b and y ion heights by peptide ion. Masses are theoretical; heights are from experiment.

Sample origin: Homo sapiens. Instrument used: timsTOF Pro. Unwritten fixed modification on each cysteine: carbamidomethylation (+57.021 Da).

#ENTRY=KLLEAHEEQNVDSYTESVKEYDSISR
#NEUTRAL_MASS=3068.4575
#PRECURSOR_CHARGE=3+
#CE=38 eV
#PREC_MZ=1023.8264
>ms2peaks
(462.267,38) <y(4)>
(484.313,42) <b(4)>
(692.409,20) <b(6)>
(869.400,100) <y(7)>
(996.463,89) <y(17)++>
(997.495,95) <y(8)>
(1258.065,44) <y(21)++>
END

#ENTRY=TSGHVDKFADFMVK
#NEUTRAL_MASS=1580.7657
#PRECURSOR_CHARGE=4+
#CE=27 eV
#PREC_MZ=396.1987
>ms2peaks
(377.222,75) <y(3)>
(383.167,67) <b(4)>
(482.236,52) <b(5)>
(524.290,62) <y(4)>
(597.263,26) <b(6)>
(710.354,100) <y(6)>
END

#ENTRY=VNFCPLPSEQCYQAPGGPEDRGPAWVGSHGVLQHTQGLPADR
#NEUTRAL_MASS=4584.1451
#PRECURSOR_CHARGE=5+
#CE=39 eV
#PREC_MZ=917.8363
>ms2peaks
(361.187,16) <b(3)>
(458.236,97) <y(4)>
(497.757,57) <y(9)++>
(521.218,62) <b(4)>
(618.270,77) <b(5)>
(628.341,82) <y(6)>
(696.373,100) <y(13)++>
(731.354,87) <b(6)>
(836.929,16) <y(16)++>
(1122.565,72) <y(10)>
END

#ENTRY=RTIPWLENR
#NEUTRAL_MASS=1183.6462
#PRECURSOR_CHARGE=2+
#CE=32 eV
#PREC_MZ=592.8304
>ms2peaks
(289.162,98) <y(2)>
(371.240,46) <b(3)>
(418.204,25) <y(3)>
(531.289,56) <y(4)>
(654.372,91) <b(5)>
(717.368,75) <y(5)>
(767.456,56) <b(6)>
(814.421,100) <y(6)>
(896.499,72) <b(7)>
(927.505,25) <y(7)>
(1010.542,13) <b(8)>
(1028.552,67) <y(8)>
END

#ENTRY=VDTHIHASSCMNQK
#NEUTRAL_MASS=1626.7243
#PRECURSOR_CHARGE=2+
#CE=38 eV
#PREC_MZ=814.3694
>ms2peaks
(453.209,85) <b(4)>
(566.293,72) <b(5)>
(680.285,25) <y(5)>
(703.352,40) <b(6)>
(767.317,30) <y(6)>
(774.389,28) <b(7)>
(854.349,100) <y(7)>
(925.387,42) <y(8)>
(1062.446,53) <y(9)>
(1175.530,30) <y(10)>
END

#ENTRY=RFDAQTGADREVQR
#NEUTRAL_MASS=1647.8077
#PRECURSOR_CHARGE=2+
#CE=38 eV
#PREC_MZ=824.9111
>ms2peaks
(419.204,55) <b(3)>
(490.241,100) <b(4)>
(687.390,32) <y(5)>
(802.417,18) <y(6)>
(930.475,34) <y(8)>
(962.433,32) <b(9)>
(1159.581,79) <y(10)>
(1230.619,72) <y(11)>
(1474.703,18) <b(13)>
END

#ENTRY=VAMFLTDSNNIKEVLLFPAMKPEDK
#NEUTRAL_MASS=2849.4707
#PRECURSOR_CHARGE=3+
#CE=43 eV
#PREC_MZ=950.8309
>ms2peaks
(449.222,92) <b(4)>
(458.234,82) <y(8)++>
(488.235,91) <y(4)>
(531.768,83) <y(9)++>
(562.306,48) <b(5)>
(588.310,71) <y(10)++>
(616.330,62) <y(5)>
(663.353,74) <b(6)>
(732.364,61) <b(13)++>
(747.371,94) <y(6)>
(758.908,18) <y(13)++>
(781.898,45) <b(14)++>
(818.408,39) <y(7)>
(822.955,91) <y(14)++>
(838.440,53) <b(15)++>
(894.982,64) <b(16)++>
(915.460,86) <y(8)>
(1037.056,97) <y(18)++>
(1062.529,74) <y(9)>
(1094.570,100) <y(19)++>
(1145.093,15) <y(20)++>
(1175.613,36) <y(10)>
(1201.635,79) <y(21)++>
(1275.170,32) <y(22)++>
(1288.697,73) <y(11)>
(1340.690,48) <y(23)++>
(1376.208,36) <y(24)++>
END